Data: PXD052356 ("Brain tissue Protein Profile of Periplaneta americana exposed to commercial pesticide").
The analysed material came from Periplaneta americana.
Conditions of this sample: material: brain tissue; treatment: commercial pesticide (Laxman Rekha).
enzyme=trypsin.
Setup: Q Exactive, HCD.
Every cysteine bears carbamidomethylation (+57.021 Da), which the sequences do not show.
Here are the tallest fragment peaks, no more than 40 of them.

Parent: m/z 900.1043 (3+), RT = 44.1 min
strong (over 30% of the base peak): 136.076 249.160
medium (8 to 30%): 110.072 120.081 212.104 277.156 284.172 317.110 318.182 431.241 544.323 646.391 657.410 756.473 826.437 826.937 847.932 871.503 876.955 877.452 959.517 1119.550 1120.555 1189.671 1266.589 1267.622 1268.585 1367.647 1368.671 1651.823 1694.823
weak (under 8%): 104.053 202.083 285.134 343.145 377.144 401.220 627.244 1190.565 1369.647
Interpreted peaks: 284.172 = y2, 431.241 = y3, 544.323 = y4, 657.410 = y5, 756.473 = y6, 871.503 = y7, 1189.671 = y9, 847.932 = y13²⁺, 277.156 = b2, 249.160 = a2, 202.083 = int SN, 212.104 = int PN, 285.134 = int FH, 317.110 = int SND, 343.145 = int PNM, 377.144 = int NDF, 104.053 = M immonium, 110.072 = H immonium, 120.081 = F immonium, 136.076 = Y immonium
Peptide: IYSNDFYTPNMYFK[+43.0058]DVIIFHK 0.40
Measured neutral mass: 2697.291 Da